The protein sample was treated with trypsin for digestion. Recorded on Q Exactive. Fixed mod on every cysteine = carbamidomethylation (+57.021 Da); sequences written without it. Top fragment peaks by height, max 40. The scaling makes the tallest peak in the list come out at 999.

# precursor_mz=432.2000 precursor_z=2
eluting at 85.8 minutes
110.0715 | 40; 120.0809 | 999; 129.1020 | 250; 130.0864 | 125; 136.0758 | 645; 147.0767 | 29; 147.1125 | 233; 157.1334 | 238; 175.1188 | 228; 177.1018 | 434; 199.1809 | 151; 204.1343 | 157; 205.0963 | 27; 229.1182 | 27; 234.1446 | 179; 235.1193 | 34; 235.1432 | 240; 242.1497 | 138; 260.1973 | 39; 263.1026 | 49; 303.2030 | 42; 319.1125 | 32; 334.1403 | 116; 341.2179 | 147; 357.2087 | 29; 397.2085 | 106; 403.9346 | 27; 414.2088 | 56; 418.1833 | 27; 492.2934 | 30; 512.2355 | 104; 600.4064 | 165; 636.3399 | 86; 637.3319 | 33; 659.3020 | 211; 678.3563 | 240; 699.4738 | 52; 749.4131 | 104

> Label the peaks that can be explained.
imm F (120.0809) | y1-18 (129.1020) | y1-17 (130.0864) | imm Y (136.0758) | y1 (147.1125) | a2 (177.1018) | b2 (205.0963) | y2 (234.1446) | internal FD (263.1026) | y3 (397.2085) | y4 (512.2355) | y5 (659.3020)

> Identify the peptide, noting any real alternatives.
GFFDYSK
Posterior probability: 98%

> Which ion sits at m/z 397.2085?
The signal at m/z 397.2085 corresponds to y3, namely the last 3 residues (YSK), charge 1+.

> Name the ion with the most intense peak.
mz=120.0809; ion=imm F; description=the immonium ion of phenylalanine

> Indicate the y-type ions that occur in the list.
y1, y2, y3, y4 and y5.

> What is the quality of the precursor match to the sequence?
Computed m/z 432.2003, giving -0.8 ppm error.